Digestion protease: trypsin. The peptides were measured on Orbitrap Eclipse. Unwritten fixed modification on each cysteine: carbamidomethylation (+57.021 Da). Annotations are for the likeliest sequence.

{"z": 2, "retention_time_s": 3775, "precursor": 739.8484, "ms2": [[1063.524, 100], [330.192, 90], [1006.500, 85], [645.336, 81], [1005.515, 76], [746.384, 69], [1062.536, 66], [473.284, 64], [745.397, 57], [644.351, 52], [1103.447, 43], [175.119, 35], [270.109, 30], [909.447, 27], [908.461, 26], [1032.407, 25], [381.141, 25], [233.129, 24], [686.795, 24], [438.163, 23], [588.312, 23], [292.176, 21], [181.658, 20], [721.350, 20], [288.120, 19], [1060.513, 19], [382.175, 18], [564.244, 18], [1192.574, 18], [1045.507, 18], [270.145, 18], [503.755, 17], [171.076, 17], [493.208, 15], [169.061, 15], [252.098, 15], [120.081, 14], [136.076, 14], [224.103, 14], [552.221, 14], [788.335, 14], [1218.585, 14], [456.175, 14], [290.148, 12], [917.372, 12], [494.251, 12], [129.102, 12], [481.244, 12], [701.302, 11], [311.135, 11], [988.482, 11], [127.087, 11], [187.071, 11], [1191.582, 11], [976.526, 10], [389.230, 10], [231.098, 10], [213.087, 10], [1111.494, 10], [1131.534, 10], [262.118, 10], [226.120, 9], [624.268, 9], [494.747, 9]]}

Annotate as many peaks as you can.
y1 +R (175.119), y5 (473.284), y7 +GN (644.351), y8 +T (745.397), y9 +Y (908.461), y10 +P (1005.515), y11 +G (1062.536), y12 +E (1191.582), b2 +EG (187.071), b3 +T (288.120), y10-NH3 (988.482), y10-H2O++ (494.251), y10-NH3++ (494.747), y11-NH3 (1045.507), b2-H2O (169.061), b3-H2O (270.109), b5-H2O (456.175), imm. Y (136.076)

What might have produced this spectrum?
EGTEGPYTGNGGAIR - near certain, 99%